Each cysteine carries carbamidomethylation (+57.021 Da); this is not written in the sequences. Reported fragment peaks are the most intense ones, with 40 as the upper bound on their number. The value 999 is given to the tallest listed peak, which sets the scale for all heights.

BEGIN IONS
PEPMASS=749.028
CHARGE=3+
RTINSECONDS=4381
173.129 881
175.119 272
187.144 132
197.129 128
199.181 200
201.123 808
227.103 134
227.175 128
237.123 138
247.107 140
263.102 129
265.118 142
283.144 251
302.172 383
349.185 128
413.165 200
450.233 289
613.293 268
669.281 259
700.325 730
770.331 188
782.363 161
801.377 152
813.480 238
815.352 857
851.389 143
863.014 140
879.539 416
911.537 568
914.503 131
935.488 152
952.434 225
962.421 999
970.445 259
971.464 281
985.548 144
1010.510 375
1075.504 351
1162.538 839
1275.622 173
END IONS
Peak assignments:
175.119,y1
349.185,y3
450.233,y4
613.293,y5
700.325,y6
815.352,y7
962.421,y8
1075.504,y9
1162.538,y10
1275.622,y11
201.123,b2
302.172,b3
970.445,b9
952.434,b9-H2O
173.129,a2
227.103,PE internal
237.123,YT-CO internal
247.107,YT-H2O internal
263.102,FD internal
265.118,YT internal
413.165,PEAD internal
669.281,PEADQQ internal
Assignment: TVTPEADQQISLFDSYTSSR
Match probability: 99%
Elemental formula: C96H149N25O37
Organism: Ectocarpus siliculosus

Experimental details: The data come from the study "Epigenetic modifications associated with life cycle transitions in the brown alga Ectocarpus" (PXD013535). Taxon: Ectocarpus siliculosus. The study surveys histone post-translational modifications in the brown alga Ectocarpus by mass spectrometry of gel-purified histones. It combines this census with ChIP-seq and RNA-seq of sporophyte and gametophyte generations to relate histone marks to generation-biased gene expression. The deposited runs are identification runs. Sample conditions: strain: Ec32; material: histones from isolated nuclei; extract: acid-extracted histones, SDS-PAGE gel band, protease digest. The enzyme used for digestion was trypsin. Instrument = Q Exactive HF-X; fragmentation = HCD.